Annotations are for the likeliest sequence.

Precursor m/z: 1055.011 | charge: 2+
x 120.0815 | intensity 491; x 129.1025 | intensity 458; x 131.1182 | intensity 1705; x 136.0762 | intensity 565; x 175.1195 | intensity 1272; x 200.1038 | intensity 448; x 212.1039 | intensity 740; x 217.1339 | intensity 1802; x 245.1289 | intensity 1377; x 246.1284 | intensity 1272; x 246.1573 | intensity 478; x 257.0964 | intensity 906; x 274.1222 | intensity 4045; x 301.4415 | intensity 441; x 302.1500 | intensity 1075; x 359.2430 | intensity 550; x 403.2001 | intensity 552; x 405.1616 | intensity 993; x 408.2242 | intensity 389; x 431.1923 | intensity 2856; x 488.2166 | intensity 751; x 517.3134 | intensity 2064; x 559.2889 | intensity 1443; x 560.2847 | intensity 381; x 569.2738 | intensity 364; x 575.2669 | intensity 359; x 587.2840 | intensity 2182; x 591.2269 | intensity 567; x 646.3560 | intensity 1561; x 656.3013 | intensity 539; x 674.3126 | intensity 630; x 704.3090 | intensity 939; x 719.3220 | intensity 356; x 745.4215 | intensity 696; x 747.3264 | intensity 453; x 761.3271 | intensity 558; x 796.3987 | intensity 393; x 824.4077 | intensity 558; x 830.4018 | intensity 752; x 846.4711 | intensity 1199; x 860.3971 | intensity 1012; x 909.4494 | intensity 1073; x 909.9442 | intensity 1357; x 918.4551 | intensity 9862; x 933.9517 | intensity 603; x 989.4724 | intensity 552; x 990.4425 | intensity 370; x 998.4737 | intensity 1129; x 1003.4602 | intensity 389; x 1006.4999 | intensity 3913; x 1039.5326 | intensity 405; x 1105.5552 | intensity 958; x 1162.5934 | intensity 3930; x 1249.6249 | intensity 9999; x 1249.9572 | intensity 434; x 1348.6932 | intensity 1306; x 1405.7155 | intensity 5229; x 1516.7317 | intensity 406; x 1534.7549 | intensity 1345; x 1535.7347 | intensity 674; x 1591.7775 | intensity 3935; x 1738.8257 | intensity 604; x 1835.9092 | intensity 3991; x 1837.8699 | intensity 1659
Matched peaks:
175.12: y1
246.16: y2
359.24: y3
517.31: y5
646.36: y6
745.42: y7
846.47: y8
1006.50: y9
1105.56: y10
1162.59: y11
1249.62: y12
1348.69: y13
1405.72: y14
1534.75: y15
1591.78: y16
796.40: y16++
1738.83: y17
1835.91: y18
918.46: y18++
998.47: y19++
274.12: b2
575.27: b5
704.31: b6
761.33: b7
860.40: b8
989.47: y9-NH3
1516.73: y15-H2O
909.45: y18-H2O++
909.94: y18-NH3++
246.13: a2
217.13: int. PF-CO
245.13: int. PF
302.15: int. PFG
405.16: int. C[Carbamidomethyl]PF
431.19: int. PFGE
488.22: int. PFGEG
587.28: int. PFGEGV
120.08: immonium F
Proposed sequence: IC[Carbamidomethyl]PFGEGVSGVC[Carbamidomethyl]TVEGTLAR
Match confidence: confident
Elemental formula: C89H145N25O30S2; Calculated mass: 2108.0031 Da; Cleavages seen: 18 of 19; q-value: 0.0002; Protein's organism: Danio rerio; Neutral mass: 2108.007 Da; Residues whose order the peaks leave open: G16-T17

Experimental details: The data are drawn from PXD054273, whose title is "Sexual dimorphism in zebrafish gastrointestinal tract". The sample was obtained from Danio rerio. Sample conditions: material: gastrointestinal tract. The proteins underwent trypsin digestion. Run on Q Exactive HF, fragmented with HCD.